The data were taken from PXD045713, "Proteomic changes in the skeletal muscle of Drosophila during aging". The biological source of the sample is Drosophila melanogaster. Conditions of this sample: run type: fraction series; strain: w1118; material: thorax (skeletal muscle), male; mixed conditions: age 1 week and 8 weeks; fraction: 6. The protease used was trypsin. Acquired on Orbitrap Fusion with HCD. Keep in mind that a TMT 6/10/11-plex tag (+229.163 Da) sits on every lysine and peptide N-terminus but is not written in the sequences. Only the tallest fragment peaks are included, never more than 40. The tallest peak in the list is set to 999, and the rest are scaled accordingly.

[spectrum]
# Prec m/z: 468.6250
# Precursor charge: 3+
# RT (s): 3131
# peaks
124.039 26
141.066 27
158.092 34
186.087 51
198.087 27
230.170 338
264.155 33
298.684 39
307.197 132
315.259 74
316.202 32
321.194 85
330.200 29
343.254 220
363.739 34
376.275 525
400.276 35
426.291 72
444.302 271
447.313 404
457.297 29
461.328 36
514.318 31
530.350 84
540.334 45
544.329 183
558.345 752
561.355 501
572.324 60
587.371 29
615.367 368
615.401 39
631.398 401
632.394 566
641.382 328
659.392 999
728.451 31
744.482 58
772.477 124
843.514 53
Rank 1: LTNTLANAK
ID confidence: firm
Mods: only the fixed ones
Formula: C56[13C]8H112N14[15N]2O18
Error: -1.3 ppm
Explained intensity: 90%
Bonds covered: 8 of 8
Source protein: Muscle-specific protein 300 kDa (Msp300, M9MRD1)
Stretches of unproven order: none
Labelled peaks:
158.092,int(AN-CO)
186.087,int(AN)
230.170,tag ion
315.259,a1+
343.254,b1+
376.275,y1+
426.291,b2-H2O+
444.302,b2+
447.313,y2+
530.350,a3+
540.334,b3-H2O+
544.329,y3-NH3+
558.345,b3+
561.355,y3+
615.367,y4-NH3+
631.398,a4+
632.394,y4+
641.382,b4-H2O+
659.392,b4+
728.451,y5-NH3+
744.482,a5+
772.477,b5+
843.514,b6+